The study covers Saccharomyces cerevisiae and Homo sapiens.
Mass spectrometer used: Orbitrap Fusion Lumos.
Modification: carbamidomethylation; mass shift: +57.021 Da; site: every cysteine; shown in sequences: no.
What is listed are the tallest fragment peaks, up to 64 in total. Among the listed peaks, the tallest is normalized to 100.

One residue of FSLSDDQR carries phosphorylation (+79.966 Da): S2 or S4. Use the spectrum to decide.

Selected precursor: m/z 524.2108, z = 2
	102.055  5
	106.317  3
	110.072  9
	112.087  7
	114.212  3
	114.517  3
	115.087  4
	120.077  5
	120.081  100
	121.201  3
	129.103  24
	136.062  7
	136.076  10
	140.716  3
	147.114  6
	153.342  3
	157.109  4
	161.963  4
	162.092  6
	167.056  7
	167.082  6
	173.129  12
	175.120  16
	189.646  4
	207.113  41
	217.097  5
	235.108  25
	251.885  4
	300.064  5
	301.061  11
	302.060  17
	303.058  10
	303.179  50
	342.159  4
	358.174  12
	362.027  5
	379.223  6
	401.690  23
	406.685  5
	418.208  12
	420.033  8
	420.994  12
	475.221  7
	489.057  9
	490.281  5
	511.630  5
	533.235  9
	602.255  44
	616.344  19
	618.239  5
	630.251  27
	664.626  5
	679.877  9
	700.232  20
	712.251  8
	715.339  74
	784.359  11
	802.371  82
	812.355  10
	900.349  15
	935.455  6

Fits S4, not S2: b2 at 235.108 and y5 at 700.232. The site is S4, that is, FSLS[Phospho]DDQR.

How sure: 99%
What each peak is:
175.120 → y1
303.179 → y2
418.208 → y3
533.235 → y4
700.232 → y5
900.349 → y7
235.108 → b2
157.109 → y1-H2O
602.255 → y5-H3PO4
715.339 → y6-H3PO4
358.174 → y6-H3PO4++
802.371 → y7-H3PO4
401.690 → y7-H3PO4++
217.097 → b2-H2O
207.113 → a2
475.221 → parent-H3PO4++
112.087 → imm(R-NH3)
120.081 → imm(F)